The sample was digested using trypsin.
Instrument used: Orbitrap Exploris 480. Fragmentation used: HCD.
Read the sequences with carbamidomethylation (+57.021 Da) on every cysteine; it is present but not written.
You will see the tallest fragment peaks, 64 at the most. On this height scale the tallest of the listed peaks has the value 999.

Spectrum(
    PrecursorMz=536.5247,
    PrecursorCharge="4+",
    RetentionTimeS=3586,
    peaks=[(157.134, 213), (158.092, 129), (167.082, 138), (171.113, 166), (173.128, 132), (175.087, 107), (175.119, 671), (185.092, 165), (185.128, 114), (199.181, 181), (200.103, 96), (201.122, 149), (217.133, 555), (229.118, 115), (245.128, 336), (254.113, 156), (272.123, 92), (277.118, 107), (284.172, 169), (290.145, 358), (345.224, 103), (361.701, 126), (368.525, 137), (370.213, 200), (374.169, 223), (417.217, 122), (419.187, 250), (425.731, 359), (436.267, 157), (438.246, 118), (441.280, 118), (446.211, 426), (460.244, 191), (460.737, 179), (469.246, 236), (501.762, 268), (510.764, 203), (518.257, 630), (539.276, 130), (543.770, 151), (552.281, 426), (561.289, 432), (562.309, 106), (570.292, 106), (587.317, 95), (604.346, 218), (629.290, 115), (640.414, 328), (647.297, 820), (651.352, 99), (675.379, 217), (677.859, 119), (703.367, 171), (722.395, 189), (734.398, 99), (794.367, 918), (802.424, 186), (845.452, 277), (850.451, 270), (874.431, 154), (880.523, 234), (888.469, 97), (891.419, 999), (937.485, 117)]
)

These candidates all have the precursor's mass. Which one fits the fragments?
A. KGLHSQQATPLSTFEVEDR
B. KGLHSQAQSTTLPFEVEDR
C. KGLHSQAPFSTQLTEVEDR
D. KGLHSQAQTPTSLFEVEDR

B
For the b and y ions, the match counts are 10 for A, 17 for B, 9 for C and 12 for D.

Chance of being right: 99%
Fragment ions: 175.12 is y(1), 290.15 is y(2), 419.19 is y(3), 518.26 is y(4), 647.30 is y(5), 794.37 is y(6), 891.42 is y(7), 446.21 is y(7)^2, 436.27 is b(4), 651.35 is b(6), 722.40 is b(7), 361.70 is b(7)^2, 850.45 is b(8), 425.73 is b(8)^2, 937.49 is b(9), 469.25 is b(9)^2, 570.29 is b(11)^2, 158.09 is y(1)-17, 629.29 is y(5)-18, 417.22 is b(8)-17^2, 460.24 is b(9)-18^2, 460.74 is b(9)-17^2, 510.76 is b(10)-18^2, 561.29 is b(11)-18^2, 171.11 is internal GL, 200.10 is internal QA, 201.12 is internal EV-28, 217.13 is internal PF-28, 229.12 is internal EV, 245.13 is internal PF, 277.12 is internal FE, 374.17 is internal PFE